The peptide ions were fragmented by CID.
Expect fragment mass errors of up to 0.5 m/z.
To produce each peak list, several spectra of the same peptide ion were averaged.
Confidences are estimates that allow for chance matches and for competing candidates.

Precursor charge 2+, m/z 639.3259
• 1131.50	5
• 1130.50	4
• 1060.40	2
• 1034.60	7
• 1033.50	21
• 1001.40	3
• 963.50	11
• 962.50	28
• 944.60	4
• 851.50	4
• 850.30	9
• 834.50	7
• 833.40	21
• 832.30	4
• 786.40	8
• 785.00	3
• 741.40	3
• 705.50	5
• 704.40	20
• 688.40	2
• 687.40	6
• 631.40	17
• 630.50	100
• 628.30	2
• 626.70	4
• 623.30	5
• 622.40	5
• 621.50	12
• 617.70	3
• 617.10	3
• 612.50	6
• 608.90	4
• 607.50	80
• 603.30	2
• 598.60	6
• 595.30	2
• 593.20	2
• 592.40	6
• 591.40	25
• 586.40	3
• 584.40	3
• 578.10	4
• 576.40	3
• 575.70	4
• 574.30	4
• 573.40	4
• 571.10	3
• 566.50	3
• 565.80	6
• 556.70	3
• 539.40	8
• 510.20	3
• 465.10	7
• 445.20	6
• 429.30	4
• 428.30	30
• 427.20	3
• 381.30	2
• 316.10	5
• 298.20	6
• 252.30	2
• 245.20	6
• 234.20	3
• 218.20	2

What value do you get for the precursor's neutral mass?
It is 1276.637 Da, since (m/z − 1.00728) × 2 gives that value.

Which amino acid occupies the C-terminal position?
That is lysine (K).

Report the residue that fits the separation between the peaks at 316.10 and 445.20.
The residue mass of glutamate (E) is 129.04, which matches the gap of 129.10.

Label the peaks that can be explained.
218.20 y2; 245.20 b2; 298.20 b3-H2O; 316.10 b3; 427.20 b4-H2O; 428.30 y4; 429.30 y4 isotope; 445.20 b4; 591.40 y5; 592.40 y5 isotope; 630.50 prec-H2O++; 704.40 y6; 705.50 y6 isotope; 832.30 b7-H2O; 833.40 y7; 834.50 y7 isotope; 850.30 b7; 944.60 y8-H2O; 962.50 y8; 963.50 y8 isotope; 1033.50 y9; 1034.60 y9 isotope; 1060.40 b9; 1130.50 y10; 1131.50 b10

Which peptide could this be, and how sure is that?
{"M[Oxidation]PAEELYPLAK": "confident"}

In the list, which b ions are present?
b2, b3, b4, b7, b9 and b10.

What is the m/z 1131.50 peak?
It is b10 at m/z 1131.50: the first 10 residues (MPAEELYPLA), charge 1+.

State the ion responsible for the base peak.
m/z 630.50 = prec-H2O++; the whole peptide after loss of water.

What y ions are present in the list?
y2, y4, y5, y6, y7, y8, y9 and y10.